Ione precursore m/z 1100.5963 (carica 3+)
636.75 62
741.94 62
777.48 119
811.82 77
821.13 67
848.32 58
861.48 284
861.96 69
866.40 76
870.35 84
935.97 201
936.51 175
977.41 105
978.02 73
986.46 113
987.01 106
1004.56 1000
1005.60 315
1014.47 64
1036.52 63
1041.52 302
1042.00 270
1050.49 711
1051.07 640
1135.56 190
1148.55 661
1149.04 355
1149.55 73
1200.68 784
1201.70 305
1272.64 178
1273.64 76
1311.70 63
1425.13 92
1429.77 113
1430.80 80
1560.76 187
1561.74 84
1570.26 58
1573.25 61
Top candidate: (tmtpro)-VEVSFPGDHPLASVMTQPVPGWNVK(tmtpro) (99%)
PTMs: a TMTpro tag on the N-terminus and a TMTpro tag on K25; Molecular formula: C139[13C]14H237N33[15N]4O41S; Calculated monoisotopic mass: 3298.7669 Da; Precursor mass error: +0.0 ppm; Share of listed intensity explained: 75%; Bond coverage: 12 of 24; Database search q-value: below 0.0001; Precursor neutral mass: 3298.767 Da; Order not fixed by the main ion series: V1-F5, P6-D8, P10-L11, P18-V19, P20-V24
Ion assignments: b9(2+) = 636.75 | b11(2+) = 741.94 | b12(2+) = 777.48 | b13(2+) = 821.13 | b14-18(2+) or y21(3+) = 861.48 | b5 = 866.40 | b14(2+) = 870.35 | b15(2+) = 935.97 | b16-18(2+) = 977.41 | b16(2+) = 987.01 | y6 = 1004.56 | y6 iso1 = 1005.60 | y16(2+) = 1014.47 | b17-18(2+) = 1041.52 | b17(2+) = 1050.49 | b8 = 1135.56 | b19(2+) = 1148.55 | y8 = 1200.68 | y8 iso1 = 1201.70 | b9 = 1272.64 | b9 iso1 = 1273.64 | y9-17 = 1311.70 | b24(2+) = 1425.13 | y10 = 1429.77 | y10 iso1 = 1430.80 | y11 = 1560.76 | y11 iso1 = 1561.74

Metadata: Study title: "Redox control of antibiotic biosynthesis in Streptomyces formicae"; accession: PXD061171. Taxonomy: Streptomyces formicae. Conditions of this sample: material: whole-cell biomass; medium: SFM agar; time: 5 days growth. Digested with trypsin. Spectra from Orbitrap Eclipse, fragmentation method CID. Expect fragment mass errors of up to 0.5 m/z.